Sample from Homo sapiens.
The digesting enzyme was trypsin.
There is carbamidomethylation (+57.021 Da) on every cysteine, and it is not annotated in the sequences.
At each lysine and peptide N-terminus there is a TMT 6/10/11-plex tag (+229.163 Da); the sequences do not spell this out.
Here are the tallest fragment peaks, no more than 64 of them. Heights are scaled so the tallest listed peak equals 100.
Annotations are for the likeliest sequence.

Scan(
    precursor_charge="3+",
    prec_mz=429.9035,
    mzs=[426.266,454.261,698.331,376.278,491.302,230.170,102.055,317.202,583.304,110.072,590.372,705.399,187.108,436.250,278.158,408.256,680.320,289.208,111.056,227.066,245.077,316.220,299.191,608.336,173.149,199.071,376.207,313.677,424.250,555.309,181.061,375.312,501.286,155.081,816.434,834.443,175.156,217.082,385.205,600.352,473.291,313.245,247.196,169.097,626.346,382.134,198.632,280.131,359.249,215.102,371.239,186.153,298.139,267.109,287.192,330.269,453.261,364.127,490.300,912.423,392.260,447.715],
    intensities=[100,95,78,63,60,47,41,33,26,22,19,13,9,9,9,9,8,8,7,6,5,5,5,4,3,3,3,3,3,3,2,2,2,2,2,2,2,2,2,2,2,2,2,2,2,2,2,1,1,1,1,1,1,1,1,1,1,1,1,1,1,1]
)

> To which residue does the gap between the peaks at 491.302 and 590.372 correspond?
Observed 99.070, residue mass 99.068, matched to valine (V).

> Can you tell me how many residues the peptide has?
Length: 7 residues.

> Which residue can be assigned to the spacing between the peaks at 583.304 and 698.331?
The gap comes to 115.027. The residue that fits is aspartate (D), residue mass 115.027.

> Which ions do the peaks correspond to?
y1 +K = 376.278 | y2 +D = 491.302 | y3 +V = 590.372 | y4 +D = 705.399 | y5 +E = 834.443 | b1 +S = 317.202 | b2 +H = 454.261 | b3 +E = 583.304 | b4 +D = 698.331 | b6 +VD = 912.423 | y1-NH3 = 359.249 | y2-H2O = 473.291 | y5-H2O = 816.434 | b2-H2O = 436.250 | b4-H2O = 680.320 | b6-H2O²⁺ = 447.715 | a1 = 289.208 | a2 = 426.266 | a3 = 555.309 | int(DV-CO) = 187.108 | int(DV) = 215.102 | int(ED-CO) = 217.082 | int(ED-H2O) = 227.066 | int(ED) = 245.077 | int(HE) = 267.109 | int(HED-H2O) = 364.127 | int(HED) = 382.134 | imm(E) = 102.055 | imm(H) = 110.072 | tag ion = 230.170

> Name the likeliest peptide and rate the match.
SHEDVDK, very high, 99%

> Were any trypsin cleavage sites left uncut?
Count: 0.

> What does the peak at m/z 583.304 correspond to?
Ion b3 is the peak at m/z 583.304: the first 3 residues (SHE), charge 1+.

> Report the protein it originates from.
Aldehyde dehydrogenase, mitochondrial (ALDH2, P05091), residues 251 to 257.

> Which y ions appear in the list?
y1, y2, y3, y4 and y5.